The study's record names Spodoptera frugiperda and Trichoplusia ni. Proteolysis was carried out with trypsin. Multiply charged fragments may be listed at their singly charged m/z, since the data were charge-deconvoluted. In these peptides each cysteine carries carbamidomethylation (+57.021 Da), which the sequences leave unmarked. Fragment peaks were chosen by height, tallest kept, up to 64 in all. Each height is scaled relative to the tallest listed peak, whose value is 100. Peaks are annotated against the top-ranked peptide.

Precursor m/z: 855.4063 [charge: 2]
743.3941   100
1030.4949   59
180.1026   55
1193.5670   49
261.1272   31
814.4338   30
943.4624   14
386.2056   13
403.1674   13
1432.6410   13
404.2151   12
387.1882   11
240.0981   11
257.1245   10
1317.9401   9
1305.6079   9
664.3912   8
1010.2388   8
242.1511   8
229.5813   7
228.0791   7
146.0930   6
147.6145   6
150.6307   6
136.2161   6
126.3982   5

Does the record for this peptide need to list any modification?
Yes, it carries oxidation on M2.

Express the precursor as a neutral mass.
Evaluating 2 × (m/z − 1.00728) gives 1708.798 Da.

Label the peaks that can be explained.
404.2151 y3+; 743.3941 y6+; 814.4338 y7+; 943.4624 y8+; 1030.4949 y9+; 1193.5670 y10+; 261.1272 b2+; 386.2056 y3-H2O+; 387.1882 y3-NH3+; 1432.6410 y12-NH3+; 242.1511 internal-IQ; 257.1245 internal-QQ

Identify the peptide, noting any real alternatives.
LM[Oxidation]QQYSEAPEIQEK (prob. 99%)

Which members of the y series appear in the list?
y3, y6, y7, y8, y9 and y10.

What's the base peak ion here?
The ion at m/z 743.3941 is y6+, corresponding to the last 6 residues (PEIQEK), charge 1+.